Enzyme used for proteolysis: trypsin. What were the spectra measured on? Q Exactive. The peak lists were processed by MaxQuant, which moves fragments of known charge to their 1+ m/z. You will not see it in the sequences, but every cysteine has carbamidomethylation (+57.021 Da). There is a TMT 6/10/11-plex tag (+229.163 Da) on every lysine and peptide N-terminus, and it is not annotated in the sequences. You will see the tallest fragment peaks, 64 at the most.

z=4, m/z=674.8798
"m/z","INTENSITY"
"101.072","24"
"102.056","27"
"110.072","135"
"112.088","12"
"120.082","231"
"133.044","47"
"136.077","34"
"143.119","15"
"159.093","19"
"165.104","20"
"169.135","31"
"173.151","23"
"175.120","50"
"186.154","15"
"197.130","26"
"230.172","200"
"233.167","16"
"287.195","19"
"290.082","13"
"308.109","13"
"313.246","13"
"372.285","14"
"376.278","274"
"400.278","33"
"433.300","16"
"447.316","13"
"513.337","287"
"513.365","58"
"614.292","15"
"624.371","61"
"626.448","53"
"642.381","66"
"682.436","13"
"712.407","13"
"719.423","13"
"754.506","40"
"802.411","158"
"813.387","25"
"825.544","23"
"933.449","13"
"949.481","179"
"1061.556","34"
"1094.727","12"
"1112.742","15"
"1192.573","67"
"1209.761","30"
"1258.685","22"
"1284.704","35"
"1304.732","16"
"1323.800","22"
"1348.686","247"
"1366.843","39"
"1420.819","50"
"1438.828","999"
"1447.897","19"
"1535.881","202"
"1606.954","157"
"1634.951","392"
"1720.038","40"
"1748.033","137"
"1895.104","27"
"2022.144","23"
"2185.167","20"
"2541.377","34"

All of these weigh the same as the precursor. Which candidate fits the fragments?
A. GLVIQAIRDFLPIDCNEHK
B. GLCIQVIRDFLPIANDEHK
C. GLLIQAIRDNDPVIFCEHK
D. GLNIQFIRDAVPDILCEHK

Answer: C (GLLIQAIRDNDPVIFCEHK).

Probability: 0.99
Assigned peaks:
m/z 101.072: Q immonium
m/z 102.056: E immonium
m/z 110.072: H immonium
m/z 112.088: R-NH3 immonium
m/z 120.082: F immonium
m/z 133.044: C(cam) immonium
m/z 169.135: internal-PV-CO
m/z 197.130: internal-PV
m/z 230.172: intact tag
m/z 287.195: b1
m/z 290.082: internal-CE
m/z 308.109: internal-FC
m/z 372.285: a2
m/z 376.278: y1
m/z 400.278: b2
m/z 513.337: y2
m/z 513.365: b3
m/z 624.371: y3-H2O
m/z 626.448: b4
m/z 642.381: y3
m/z 754.506: b5
m/z 802.411: y4
m/z 825.544: b6
m/z 949.481: y5
m/z 1094.727: b8
m/z 1209.761: b9
m/z 1258.685: y8
m/z 1323.800: b10
m/z 1420.819: b11-H2O
m/z 1438.828: b11
m/z 1535.881: b12
m/z 1606.954: a13
m/z 1634.951: b13
m/z 1720.038: a14
m/z 1748.033: b14
m/z 1895.104: b15